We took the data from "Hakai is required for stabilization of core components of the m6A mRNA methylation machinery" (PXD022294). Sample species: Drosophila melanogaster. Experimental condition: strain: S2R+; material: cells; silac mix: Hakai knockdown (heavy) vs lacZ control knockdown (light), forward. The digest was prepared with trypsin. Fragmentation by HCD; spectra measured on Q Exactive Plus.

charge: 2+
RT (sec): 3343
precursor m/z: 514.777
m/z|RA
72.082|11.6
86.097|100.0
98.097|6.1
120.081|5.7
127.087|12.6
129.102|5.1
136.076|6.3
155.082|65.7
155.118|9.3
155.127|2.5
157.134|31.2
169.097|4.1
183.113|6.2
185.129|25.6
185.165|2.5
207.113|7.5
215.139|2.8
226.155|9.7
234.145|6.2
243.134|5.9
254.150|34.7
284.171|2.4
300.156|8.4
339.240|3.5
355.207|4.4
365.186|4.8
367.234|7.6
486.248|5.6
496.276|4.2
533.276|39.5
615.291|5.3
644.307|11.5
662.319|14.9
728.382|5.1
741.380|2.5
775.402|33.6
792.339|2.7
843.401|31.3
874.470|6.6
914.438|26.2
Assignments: 234.145 is y2 +SK | 365.186 is y3 +M | 533.276 is y5 +PA | 662.319 is y6 +E | 775.402 is y7 +L | 874.470 is y8 +V | 155.082 is b2 +(+26)-AG | 254.150 is b3 +V | 367.234 is b4 +L | 496.276 is b5 +E | 129.102 is y1-H2O | 644.307 is y6-H2O | 127.087 is a2 | 226.155 is a3 | 339.240 is a4 | 169.097 is PA internal | 215.139 is LE-CO internal | 243.134 is LE internal | 72.082 is imm(V) | 86.097 is imm(L/I)
Interpretation: (+26)-AGVLEPAMSK
Probability: 85%
Could also be: other [15%]
Cleavages seen: 6 of 9; From protein: T-complex protein 1 subunit alpha (CCT1, P12613); Position in protein: 504-513; Neutral mass: 1027.539 Da; Residues the ladder does not order: A1-G2, P6-A7, S9-K10